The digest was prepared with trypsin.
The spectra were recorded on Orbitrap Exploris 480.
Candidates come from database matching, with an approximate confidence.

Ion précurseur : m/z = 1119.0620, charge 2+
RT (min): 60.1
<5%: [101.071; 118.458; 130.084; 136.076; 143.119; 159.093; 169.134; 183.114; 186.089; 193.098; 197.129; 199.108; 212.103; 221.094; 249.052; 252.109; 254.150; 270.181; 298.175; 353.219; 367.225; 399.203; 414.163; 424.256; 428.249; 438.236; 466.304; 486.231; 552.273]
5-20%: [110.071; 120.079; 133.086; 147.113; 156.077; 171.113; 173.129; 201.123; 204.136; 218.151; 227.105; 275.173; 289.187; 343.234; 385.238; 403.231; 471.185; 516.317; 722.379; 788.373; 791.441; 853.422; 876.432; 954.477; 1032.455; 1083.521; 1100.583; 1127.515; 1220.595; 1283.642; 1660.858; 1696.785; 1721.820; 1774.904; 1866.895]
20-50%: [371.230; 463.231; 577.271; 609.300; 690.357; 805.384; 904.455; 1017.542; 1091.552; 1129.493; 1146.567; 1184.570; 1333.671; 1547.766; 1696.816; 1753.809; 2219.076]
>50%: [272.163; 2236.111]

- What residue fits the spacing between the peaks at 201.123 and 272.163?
  A difference of 71.040 is observed; it matches alanine (A), residue mass 71.037.

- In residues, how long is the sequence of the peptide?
  Its length is 22 residues.

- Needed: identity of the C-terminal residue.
  K = lysine.

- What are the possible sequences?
  TVAVIGPNSDVTETMIGNYAGK (99%)

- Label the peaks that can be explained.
  147.113: y1+, 204.136: y2+, 275.173: y3+, 438.236: y4+, 552.273: y5+, 609.300: y6+, 722.379: y7+, 853.422: y8+, 1083.521: y10+, 1184.570: y11+, 1696.785: y16+, 1753.809: y17+, 1866.895: y18+, 201.123: b2+, 272.163: b3+, 371.230: b4+, 954.477: b10+, 1283.642: b13+, 130.084: y1-NH3+, 183.114: b2-H2O+, 254.150: b3-H2O+, 353.219: b4-H2O+, 466.304: b5-H2O+, 173.129: a2+, 343.234: a4+, 270.181: int(VAV), 414.163: int(PNSD), 136.076: immonium Y